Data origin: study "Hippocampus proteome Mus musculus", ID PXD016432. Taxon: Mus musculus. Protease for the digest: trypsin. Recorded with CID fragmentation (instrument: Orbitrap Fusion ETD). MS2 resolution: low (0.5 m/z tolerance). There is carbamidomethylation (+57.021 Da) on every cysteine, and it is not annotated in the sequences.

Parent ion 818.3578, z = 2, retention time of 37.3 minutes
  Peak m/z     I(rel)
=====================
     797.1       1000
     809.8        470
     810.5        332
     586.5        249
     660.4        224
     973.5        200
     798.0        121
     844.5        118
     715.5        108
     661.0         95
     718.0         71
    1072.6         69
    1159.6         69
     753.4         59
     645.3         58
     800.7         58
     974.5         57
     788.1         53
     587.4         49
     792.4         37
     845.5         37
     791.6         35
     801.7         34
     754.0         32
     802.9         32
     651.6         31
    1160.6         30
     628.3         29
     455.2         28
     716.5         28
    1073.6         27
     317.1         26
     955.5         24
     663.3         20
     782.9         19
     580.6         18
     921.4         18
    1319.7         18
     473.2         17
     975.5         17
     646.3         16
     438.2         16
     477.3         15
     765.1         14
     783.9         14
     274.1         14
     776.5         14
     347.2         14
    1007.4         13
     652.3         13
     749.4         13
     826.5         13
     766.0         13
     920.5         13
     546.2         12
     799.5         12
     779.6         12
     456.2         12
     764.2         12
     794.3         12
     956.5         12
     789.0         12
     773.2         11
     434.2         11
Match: [Carbamyl]-SADCSVEEEPWKR
Confidence: highly likely
Mods: carbamylation on the N-terminus
Molecular formula: C67H102N20O26S
Calculated mass: 1634.6995 Da
Error: +1.0 ppm
Explained intensity: 48%
Backbone bonds with an ion: 9 of 12
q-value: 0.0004
Taxon: Mus musculus
Matched peaks:
317.1 → b3
586.5 → y4
587.4 → y4 isotope
645.3 → b6-H2O
646.3 → b6-H2O isotope
660.4 → y10(2+)
663.3 → b6
715.5 → y5
716.5 → y5 isotope
718.0 → y11(2+)
753.4 → y12(2+)
792.4 → b7
809.8 → parent-H2O(2+)
844.5 → y6
845.5 → y6 isotope
921.4 → b8
955.5 → y7-H2O
973.5 → y7
974.5 → y7 isotope
1072.6 → y8
1073.6 → y8 isotope
1159.6 → y9
1160.6 → y9 isotope